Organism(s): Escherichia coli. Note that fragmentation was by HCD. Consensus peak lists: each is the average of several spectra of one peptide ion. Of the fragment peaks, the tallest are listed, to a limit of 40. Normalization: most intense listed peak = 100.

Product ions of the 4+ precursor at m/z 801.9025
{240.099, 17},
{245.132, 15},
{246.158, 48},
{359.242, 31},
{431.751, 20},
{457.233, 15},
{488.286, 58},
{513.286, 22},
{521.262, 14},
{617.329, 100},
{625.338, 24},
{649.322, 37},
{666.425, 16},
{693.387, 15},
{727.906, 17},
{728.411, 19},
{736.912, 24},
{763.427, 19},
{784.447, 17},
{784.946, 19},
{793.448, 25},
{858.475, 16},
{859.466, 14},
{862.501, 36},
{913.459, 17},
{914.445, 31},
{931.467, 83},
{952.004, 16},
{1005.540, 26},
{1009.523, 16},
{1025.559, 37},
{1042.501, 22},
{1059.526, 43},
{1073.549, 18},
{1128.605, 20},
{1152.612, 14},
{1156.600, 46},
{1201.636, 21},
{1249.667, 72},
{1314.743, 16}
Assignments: [(246.158, "y2 +AR"), (359.242, "y3 +L"), (488.286, "y4 +E"), (617.329, "y5 +E"), (931.467, "y7 +QW"), (1059.526, "y8 +Q"), (649.322, "b5"), (1314.743, "b11"), (693.387, "b12++ +A"), (736.912, "b13++ +S"), (793.448, "b14++ +I"), (952.004, "b17++ +MGE"), (1073.549, "b19++ +NE"), (913.459, "y7-H2O"), (914.445, "y7-NH3"), (457.233, "y7-H2O++"), (1042.501, "y8-NH3"), (521.262, "y8-H2O++"), (727.906, "b13-H2O++"), (784.447, "b14-H2O++"), (784.946, "b14-NH3++"), (245.132, "internal IM"), (666.425, "internal PDKVLI"), (728.411, "b13-H2O++ iso1")]
Proposed peptide: LKEDYPDKVLIASIMGENEQQWEELAR
Confidence: 0.99
Modified residues: none; Elemental formula: C141H222N36O47S; Calculated monoisotopic mass: 3203.5809 Da; Bonds covered: 12 of 26; Source protein: NAD-dependent dihydropyrimidine dehydrogenase subunit PreA (preA, P25889); Taxon: Escherichia coli; Stretches of unproven order: L1-Y5, P6-I11, M15-E17, N18-E19, Q21-W22, A26-R27